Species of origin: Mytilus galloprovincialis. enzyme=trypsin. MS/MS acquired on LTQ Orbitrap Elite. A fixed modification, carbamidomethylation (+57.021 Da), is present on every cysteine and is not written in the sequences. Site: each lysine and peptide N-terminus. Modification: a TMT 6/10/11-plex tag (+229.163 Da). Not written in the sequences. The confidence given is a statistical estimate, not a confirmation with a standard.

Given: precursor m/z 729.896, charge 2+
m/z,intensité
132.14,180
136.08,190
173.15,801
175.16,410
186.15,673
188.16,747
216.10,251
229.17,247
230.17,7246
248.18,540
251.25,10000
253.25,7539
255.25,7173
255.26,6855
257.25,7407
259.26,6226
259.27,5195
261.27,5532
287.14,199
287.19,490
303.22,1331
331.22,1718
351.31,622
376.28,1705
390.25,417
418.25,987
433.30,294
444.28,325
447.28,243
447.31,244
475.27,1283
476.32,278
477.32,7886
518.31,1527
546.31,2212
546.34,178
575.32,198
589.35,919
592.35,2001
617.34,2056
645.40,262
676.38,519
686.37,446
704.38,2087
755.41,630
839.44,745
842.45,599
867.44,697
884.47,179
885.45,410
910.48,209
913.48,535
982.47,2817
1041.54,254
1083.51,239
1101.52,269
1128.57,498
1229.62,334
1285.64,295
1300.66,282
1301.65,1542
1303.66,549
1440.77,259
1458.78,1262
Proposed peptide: TSGAASYN(+0.98)TK (prob. 0.99)
Mods: deamidation on N8
Calculated monoisotopic mass: 1457.7768 Da
Explained intensity: 40%
Cleavages seen: 9 of 9
Peak labels: 376.28 -> y1 | 477.32 -> y2 | 592.35 -> y3 | 755.41 -> y4 | 842.45 -> y5 | 913.48 -> y6 | 1041.54 -> y8 | 1128.57 -> y9 | 331.22 -> b1 | 418.25 -> b2 | 475.27 -> b3 | 546.31 -> b4 | 617.34 -> b5 | 704.38 -> b6 | 867.44 -> b7 | 982.47 -> b8 | 1083.51 -> b9 | 575.32 -> y3-NH3 | 686.37 -> b6-H2O | 303.22 -> a1 | 390.25 -> a2 | 447.28 -> a3 | 518.31 -> a4 | 589.35 -> a5 | 676.38 -> a6 | 839.44 -> a7 | 1458.78 -> prec | 216.10 -> internal-SGA | 287.14 -> internal-SGAA | 136.08 -> immonium Y | 230.17 -> tag ion